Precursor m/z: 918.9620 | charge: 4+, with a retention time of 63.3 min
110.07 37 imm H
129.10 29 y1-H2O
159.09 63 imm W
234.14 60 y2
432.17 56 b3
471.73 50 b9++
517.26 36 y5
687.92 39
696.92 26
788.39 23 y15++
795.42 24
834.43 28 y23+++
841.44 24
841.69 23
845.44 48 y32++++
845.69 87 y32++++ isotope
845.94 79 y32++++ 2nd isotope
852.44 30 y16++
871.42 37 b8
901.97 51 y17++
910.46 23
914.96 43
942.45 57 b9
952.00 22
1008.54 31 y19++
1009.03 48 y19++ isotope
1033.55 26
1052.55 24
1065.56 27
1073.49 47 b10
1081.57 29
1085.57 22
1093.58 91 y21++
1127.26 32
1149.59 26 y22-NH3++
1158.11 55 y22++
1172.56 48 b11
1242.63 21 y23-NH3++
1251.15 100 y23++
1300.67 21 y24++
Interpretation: YMHSGPVVAMVWEGLNVVKTGRVMLGETNPADSK
Match confidence: very likely, 90%
Formula: C161H258N44O48S3
Calculated monoisotopic mass: 3671.8262 Da
Matched intensity: 77%
Protein: Nucleoside diphosphate kinase A (NME1, P15531)
Species: Homo sapiens
Stretches of unproven order: Y1-M2, S4-V8, G14-L15, N16-V17, T20-N29, P30-D32, S33-K34

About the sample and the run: Sample: Homo sapiens. Digestion enzyme: trypsin. The fragmentation method was HCD.